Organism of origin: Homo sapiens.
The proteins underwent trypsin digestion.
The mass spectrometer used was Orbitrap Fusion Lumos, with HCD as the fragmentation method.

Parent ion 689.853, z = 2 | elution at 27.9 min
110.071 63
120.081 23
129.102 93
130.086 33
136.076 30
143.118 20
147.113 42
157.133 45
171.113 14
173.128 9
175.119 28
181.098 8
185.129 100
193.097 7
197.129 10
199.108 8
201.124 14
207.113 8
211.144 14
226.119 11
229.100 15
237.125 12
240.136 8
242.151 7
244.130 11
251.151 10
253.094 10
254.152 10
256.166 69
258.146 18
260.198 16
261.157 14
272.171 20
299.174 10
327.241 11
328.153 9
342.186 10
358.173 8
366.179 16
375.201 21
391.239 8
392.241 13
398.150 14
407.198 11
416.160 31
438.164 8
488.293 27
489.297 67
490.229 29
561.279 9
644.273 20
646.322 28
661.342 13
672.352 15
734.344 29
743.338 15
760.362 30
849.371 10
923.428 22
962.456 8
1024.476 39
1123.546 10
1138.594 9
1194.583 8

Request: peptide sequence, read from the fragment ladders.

The uncharged mass of the precursor at m/z 689.853 (2+) is 1377.691 Da.

From a start of water plus a proton (19.018), the y ions read from the C-terminal end:
y1 147.113: +128.095 = K
y2 261.157: +114.044 = N
y3 375.201: +114.044 = N
y4 490.229: +115.028 = D
y(n) 646.322: +156.093 = a gap (could be R, or G + V, in either order)
y(n) 760.362: +114.040 = N
y(n) 923.428: +163.066 = Y
y(n) 1024.476: +101.048 = T
y(n) 1123.546: +99.070 = V
y(n) 1194.583: +71.037 = A
Final y -> MH+: 184.12 = a gap (could be A + L/I, in either order)

b series, read from the N-terminus, starting from a proton (1.007):
b2 185.129: +184.122 = a gap (could be A + L/I, in either order)
b3 256.166: +71.037 = A

Sequence with mass gaps: [184.122 Da]AVTYN[156.093 Da]DNNK.

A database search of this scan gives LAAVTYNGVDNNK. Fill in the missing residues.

The gap of 184.122 is LA, calculated 184.121.
The gap of 156.093 is GV, calculated 156.090.
Peptide mass: 1377.689 Da (calculated).

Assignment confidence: almost certain, 99%
What each peak is: 185.129 b2; 129.102 y1-H2O; 256.166 b3; 157.133 a2; 147.113 y1; 1024.476 y9; 130.086 y1-NH3; 136.076 imm Y; 760.362 y7; 490.229 y4; 646.322 y6; 923.428 y8; 375.201 y3; 143.118 internal AV-CO; 743.338 y7-NH3; 261.157 y2; 201.124 internal VT; 171.113 internal AV; 244.130 y2-NH3; 1123.546 y10; 173.128 internal VT-CO; 1194.583 y11; 358.173 y3-NH3; 242.151 internal AAV